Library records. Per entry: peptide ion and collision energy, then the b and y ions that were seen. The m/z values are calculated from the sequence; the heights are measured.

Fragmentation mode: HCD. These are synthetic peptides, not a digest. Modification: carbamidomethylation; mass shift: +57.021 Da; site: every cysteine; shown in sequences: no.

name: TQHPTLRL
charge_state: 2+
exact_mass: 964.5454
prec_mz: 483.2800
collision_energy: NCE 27
mz: [230.114,300.197,367.172,368.727,417.733,432.756,502.335,599.388,736.446]
intensity: [14,3,37,56,3,1,4,100,44]
ion: ["b2","y5^2+","b3","y6^2+","b7^2+","y7^2+","y4","y5","y6"]

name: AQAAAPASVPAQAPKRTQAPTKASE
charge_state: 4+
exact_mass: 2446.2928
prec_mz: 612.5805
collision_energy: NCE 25
mz: [148.060,200.103,271.140,342.177,413.214,560.972,608.836,623.006,646.685,657.362,679.036,702.715,726.394,750.073,840.955,890.489,934.005,969.524,1018.050]
intensity: [2,18,11,6,8,5,2,2,2,1,100,26,7,13,26,2,5,2,5]
ion: ["y1","b2","b3","b4","b5","y16^3+","y11^2+","y18^3+","y19^3+","y12^2+","y20^3+","y21^3+","y22^3+","y23^3+","y16^2+","y17^2+","y18^2+","y19^2+","y20^2+"]

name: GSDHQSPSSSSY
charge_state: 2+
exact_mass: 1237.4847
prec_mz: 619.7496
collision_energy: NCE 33
mz: [182.081,269.113,306.622,355.149,356.145,397.147,398.665,442.181,443.177,485.697,525.205,529.213,612.237,627.262,709.290,796.322,883.354,970.386,1057.418]
intensity: [100,86,2,8,9,17,13,7,3,3,49,2,95,15,7,28,22,24,13]
ion: ["y1","y2","b6^2+","b7^2+","y3","b4","b8^2+","b9^2+","y4","b10^2+","b5","b11^2+","b6","y6","b7","b8","b9","b10","b11"]

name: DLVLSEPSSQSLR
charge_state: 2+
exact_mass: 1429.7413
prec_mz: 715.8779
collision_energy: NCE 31
mz: [175.119,229.118,288.203,328.187,375.235,387.709,441.271,503.294,528.303,590.326,677.358,774.410,903.453,990.485,1103.569,1202.638]
intensity: [5,64,1,54,3,6,7,1,2,2,3,100,20,60,39,4]
ion: ["y1","b2","y2","b3","y3","y7^2+","b4","y4","b5","y5","y6","y7","y8","y9","y10","y11"]

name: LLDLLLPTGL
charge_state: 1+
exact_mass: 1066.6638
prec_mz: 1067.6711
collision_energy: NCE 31
mz: [227.175,290.171,342.202,387.224,455.286,500.308,568.370,681.455]
intensity: [21,8,74,71,100,20,63,9]
ion: ["b2","y3","b3","y4","b4","y5","b5","b6"]

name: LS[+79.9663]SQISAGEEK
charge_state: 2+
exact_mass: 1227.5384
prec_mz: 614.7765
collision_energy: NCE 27
mz: [147.113,276.155,281.090,405.198,431.219,462.219,496.180,533.257,609.264,620.289,733.373,861.431,948.463,1115.462]
intensity: [7,14,9,2,4,20,4,22,3,100,55,14,22,7]
ion: ["y1","y2","b2","y3","y8^2+","y4","b4","y5","b5","y6","y7","y8","y9","y10"]

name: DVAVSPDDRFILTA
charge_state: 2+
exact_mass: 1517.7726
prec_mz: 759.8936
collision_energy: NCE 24
mz: [191.103,215.103,286.140,304.187,385.208,472.240,524.277,551.762,567.793,608.304,617.327,652.846,664.846,715.370,720.440,835.467,950.494,955.448,1047.547,1102.516,1134.579,1215.600,1233.647,1304.684,1328.684]
intensity: [45,27,100,18,49,28,10,6,6,13,5,6,13,15,2,4,3,2,55,7,76,21,11,5,16]
ion: ["y2","b2","b3","y3","b4","b5","y9^2+","b10^2+","y10^2+","b11^2+","y11^2+","y12^2+","b12^2+","b13^2+","y6","y7","y8","b9","y9","b10","y10","b11","y11","y12","b12"]

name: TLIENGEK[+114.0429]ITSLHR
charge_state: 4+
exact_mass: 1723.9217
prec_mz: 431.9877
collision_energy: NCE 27
mz: [156.593,175.119,215.139,256.651,307.174,312.178,323.526,328.223,363.716,385.547,423.562,425.262,457.266,466.576,484.785,504.271,512.294,549.307,577.817,613.342,628.330,634.839,699.360,726.426,755.902,757.373,968.564]
intensity: [3,15,100,2,15,26,3,6,9,3,4,19,3,3,20,27,51,8,38,98,3,88,84,29,9,4,8]
ion: ["y2^2+","y1","b2","y4^2+","y5^2+","y2","y7^3+","b3","y6^2+","y9^3+","y10^3+","y3","b4","y11^3+","y7^2+","y12^3+","y4","y8^2+","y9^2+","y5","b6","y10^2+","y11^2+","y6","y12^2+","b7","y7"]

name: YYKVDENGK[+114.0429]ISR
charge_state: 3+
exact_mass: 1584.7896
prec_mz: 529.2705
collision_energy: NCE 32
mz: [175.119,262.151,309.190,327.134,337.701,375.235,554.297,617.373,630.339,669.324,674.394,711.870,788.437,798.367,917.480,969.431,1032.507,1131.575]
intensity: [23,56,16,10,8,100,17,18,77,13,54,30,19,10,8,10,28,21]
ion: ["y1","y2","y4^2+","b2","y5^2+","y3","b4","y4","y10^2+","b5","y5","y11^2+","y6","b6","y7","b8","y8","y9"]